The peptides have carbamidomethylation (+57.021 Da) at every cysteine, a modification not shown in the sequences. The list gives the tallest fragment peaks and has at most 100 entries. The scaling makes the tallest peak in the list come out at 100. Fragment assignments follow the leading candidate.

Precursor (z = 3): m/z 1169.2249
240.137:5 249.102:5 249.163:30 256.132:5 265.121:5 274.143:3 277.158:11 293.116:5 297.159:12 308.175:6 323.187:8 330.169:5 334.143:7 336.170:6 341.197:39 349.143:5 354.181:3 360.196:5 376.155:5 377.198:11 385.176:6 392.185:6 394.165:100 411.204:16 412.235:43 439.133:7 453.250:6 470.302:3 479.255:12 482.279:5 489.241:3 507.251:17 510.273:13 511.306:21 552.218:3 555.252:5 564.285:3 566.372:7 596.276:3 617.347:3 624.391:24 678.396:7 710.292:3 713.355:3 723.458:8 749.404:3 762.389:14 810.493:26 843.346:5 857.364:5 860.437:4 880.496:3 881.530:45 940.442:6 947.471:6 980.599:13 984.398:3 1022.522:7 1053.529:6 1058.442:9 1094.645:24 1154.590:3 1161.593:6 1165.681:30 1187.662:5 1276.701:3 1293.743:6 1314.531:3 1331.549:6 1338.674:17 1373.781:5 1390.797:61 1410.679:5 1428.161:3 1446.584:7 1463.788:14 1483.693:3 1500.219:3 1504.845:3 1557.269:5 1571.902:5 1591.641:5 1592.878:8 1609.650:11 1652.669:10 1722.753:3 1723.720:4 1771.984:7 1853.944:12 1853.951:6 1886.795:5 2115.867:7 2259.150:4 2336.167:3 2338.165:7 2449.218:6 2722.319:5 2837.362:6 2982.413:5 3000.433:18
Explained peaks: 341.197 y3 +HGK, 412.235 y4 +A, 511.306 y5 +V, 624.391 y6 +I, 723.458 y7 +V, 810.493 y8 +S, 881.530 y9 +A, 980.599 y10 +V, 1094.645 y11 +N, 1165.681 y12 +A, 1293.743 y13 +Q, 1390.797 y14 +P, 1504.845 y15 +N, 1500.219 y27^2, 394.165 b3 +TEY, 507.251 b4 +I, 323.187 y3-18, 1373.781 y14-17, 2982.413 y27-17, 376.155 b3-18, 489.241 b4-18, 479.255 a4, 249.163 internal-YI-28, 265.121 internal-EY-28, 277.158 internal-YI, 293.116 internal-EY, 297.159 internal-PQA, 308.175 internal-VAH, 392.185 internal-IYD, 411.204 internal-NPQA, 439.133 internal-YDC, 510.273 internal-PQANV, 552.218 internal-IYDC, 555.252 internal-YIYD
Sequence: TEYIYDCITNEHNNFSNPQANVASVIVAHGK
Est. probability: 98%
Mods: only the fixed ones
Theoretical neutral mass: 3504.6368 Da
Explained intensity: 62%
Cleavages seen: 15 of 30
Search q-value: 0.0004
Protein: Ribosome biogenesis protein TSR1, putative (PF3D7_1451900, Q8IKV7)
Protein positions: 874-904
Organism: Plasmodium falciparum
Order not fixed by the main ion series: T1-Y3, Y5-S16, H29-K31

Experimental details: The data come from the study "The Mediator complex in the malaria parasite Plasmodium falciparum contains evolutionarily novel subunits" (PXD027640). Sample organism: Plasmodium falciparum 3D7. enzyme=trypsin. Data were collected on Q Exactive.